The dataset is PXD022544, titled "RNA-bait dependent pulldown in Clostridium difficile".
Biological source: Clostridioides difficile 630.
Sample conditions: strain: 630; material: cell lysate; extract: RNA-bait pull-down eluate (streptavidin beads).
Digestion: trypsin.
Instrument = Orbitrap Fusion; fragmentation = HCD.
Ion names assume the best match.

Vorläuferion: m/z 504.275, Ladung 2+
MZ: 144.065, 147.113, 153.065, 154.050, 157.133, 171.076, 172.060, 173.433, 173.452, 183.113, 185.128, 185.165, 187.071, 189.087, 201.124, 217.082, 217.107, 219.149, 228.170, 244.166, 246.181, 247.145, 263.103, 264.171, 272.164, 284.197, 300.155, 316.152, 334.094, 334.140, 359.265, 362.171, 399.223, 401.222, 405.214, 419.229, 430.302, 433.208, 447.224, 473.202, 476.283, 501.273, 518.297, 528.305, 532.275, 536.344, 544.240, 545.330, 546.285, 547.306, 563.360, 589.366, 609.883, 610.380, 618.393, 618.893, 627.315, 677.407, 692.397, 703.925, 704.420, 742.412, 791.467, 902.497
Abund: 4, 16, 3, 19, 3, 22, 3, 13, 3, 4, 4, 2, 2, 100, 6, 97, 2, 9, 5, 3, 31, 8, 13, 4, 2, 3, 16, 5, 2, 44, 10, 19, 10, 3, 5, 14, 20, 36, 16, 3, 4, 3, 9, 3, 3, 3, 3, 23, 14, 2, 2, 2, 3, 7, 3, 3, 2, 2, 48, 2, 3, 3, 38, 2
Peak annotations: 147.113 [y1], 157.133 [int(AI-CO)], 185.128 [int(AI)], 187.071 [int(DA)], 189.087 [a2], 217.082 [b2], 219.149 [int(VF-CO)], 228.170 [y2-H2O], 246.181 [y2], 247.145 [int(VF)], 263.103 [int(FD)], 284.197 [int(AIV)], 300.155 [int(DAI)], 316.152 [b3], 334.140 [int(FDA)], 359.265 [y3], 362.171 [int(VFD)], 399.223 [int(DAIV)], 430.302 [y4], 433.208 [int(VFDA)], 447.224 [int(FDAI)], 528.305 [y5-NH3], 545.330 [y5], 692.397 [y6], 791.467 [y7], 902.497 [y8-H2O]
Potential peptides:
#1 SEVFDAIVK, 99%
Molecular formula: C46H74N10O15
Matched intensity: 75%
Cleavages seen: 7 of 8
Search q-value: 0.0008
Protein: Carbon monoxide dehydrogenase (cooS, Q18CR1)
Stretches of unproven order: S1-E2